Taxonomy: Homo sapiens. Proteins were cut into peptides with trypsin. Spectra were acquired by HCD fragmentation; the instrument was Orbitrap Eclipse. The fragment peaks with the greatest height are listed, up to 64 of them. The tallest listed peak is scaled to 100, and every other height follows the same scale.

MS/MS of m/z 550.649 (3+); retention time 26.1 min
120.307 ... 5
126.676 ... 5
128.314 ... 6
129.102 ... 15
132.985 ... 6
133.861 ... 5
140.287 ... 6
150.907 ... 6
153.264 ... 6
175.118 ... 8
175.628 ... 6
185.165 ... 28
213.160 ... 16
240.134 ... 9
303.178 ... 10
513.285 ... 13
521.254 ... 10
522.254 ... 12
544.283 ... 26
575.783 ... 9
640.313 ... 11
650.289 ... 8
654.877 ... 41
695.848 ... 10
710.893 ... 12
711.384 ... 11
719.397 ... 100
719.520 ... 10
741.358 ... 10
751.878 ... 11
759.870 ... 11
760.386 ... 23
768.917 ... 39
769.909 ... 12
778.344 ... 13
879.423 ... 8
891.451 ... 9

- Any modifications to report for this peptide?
  No modifications to list.

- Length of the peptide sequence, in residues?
  14 residues long.

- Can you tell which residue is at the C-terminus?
  R, arginine.

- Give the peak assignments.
  175.118 (y1), 303.178 (y2), 741.358 (y6), 513.285 (y8^2), 654.877 (y11^2), 719.397 (y12^2), 768.917 (y13^2), 213.160 (b2), 710.893 (y12-NH3^2), 185.165 (a2)

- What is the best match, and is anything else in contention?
  IVEGILKRPPDEQR - confident, 99%

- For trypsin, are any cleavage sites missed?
  Uncut after K7; total 1.

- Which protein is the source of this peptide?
  Elongin-B (ELOB, Q15370), residues 30 to 43.

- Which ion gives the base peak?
  m/z 719.397 is identified as y12^2, representing the last 12 residues (EGILKRPPDEQR), charge 2+.